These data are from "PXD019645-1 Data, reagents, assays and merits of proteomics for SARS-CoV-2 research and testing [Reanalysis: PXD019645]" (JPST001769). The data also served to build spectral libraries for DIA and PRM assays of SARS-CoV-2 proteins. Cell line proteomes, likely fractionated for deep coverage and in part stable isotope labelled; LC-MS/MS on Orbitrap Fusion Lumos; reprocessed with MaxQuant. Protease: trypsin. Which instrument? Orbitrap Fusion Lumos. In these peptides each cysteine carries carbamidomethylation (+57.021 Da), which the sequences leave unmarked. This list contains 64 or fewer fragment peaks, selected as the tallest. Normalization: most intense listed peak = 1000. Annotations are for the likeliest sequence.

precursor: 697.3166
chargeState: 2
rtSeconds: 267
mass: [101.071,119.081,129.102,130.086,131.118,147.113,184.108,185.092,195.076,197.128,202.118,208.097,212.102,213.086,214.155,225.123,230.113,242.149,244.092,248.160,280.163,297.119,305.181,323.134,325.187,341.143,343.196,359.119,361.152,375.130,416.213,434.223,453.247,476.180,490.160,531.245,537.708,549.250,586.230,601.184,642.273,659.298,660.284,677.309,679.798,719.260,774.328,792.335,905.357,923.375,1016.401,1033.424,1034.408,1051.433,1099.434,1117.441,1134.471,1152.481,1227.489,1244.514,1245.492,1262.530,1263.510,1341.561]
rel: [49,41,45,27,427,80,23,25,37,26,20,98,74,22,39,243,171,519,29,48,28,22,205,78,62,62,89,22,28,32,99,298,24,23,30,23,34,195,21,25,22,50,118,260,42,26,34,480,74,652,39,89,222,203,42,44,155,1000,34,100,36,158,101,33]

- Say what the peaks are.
  101.071 -> Imm-Q | 129.102 -> y1-H2O | 130.086 -> y1-NH3 | 147.113 -> y1 | 202.118 -> int QT-CO | 212.102 -> int QT-H2O | 214.155 -> a2 | 225.123 -> b2-NH3 | 230.113 -> int QT | 242.149 -> b2 | 244.092 -> int DQ | 248.160 -> y2 | 305.181 -> y3 | 325.187 -> b3-H2O | 343.196 -> b3 | 359.119 -> int DQD | 361.152 -> int TQM | 375.130 -> int QMD | 416.213 -> y4-H2O | 434.223 -> y4 | 453.247 -> b4-H2O | 476.180 -> int TQMD | 490.160 -> int MDQD | 531.245 -> y5-H2O | 549.250 -> y5 | 659.298 -> y6-H2O | 660.284 -> y6-NH3 | 677.309 -> y6 | 774.328 -> y7-H2O | 792.335 -> y7 | 905.357 -> y8-H2O | 923.375 -> y8 | 1033.424 -> y9-H2O | 1034.408 -> y9-NH3 | 1051.433 -> y9 | 1134.471 -> y10-H2O | 1152.481 -> y10 | 1262.530 -> y11-H2O | 1263.510 -> y11-NH3

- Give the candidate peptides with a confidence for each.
  LQTQMDQDEGTK (confident)